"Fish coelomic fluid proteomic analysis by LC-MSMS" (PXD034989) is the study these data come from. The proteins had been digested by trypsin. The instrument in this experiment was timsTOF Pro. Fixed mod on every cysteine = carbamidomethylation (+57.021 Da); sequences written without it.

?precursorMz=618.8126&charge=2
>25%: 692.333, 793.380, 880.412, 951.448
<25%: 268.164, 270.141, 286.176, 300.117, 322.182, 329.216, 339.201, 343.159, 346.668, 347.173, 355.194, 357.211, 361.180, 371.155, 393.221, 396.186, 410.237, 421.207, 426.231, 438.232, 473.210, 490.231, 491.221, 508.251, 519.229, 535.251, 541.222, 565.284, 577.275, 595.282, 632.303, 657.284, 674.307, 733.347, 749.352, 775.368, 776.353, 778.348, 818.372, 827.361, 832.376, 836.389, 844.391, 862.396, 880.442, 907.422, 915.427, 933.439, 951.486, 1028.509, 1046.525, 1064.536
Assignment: ATLASTPSDAFR (99%)
Precursor error: -3.2 ppm; Bonds covered: 9 of 11; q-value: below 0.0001; Protein match: Zona pellucida sperm-binding protein 3 (LOC109058300, A0A8C1G732); Residues whose order the peaks leave open: A1-T2, F11-R12
Fragment annotation:
322.182	y2
393.221	y3
508.251	y4
595.282	y5
692.333	y6
346.668	y6^2
793.380	y7
880.412	y8
951.448	y9
1064.536	y10
286.176	b3
357.211	b4
844.391	b9
915.427	b10
490.231	y4-H2O
491.221	y4-NH3
577.275	y5-H2O
775.368	y7-H2O
776.353	y7-NH3
862.396	y8-H2O
933.439	y9-H2O
1046.525	y10-H2O
268.164	b3-H2O
339.201	b4-H2O
426.231	b5-H2O
329.216	a4
300.117	PSD internal
371.155	PSDA internal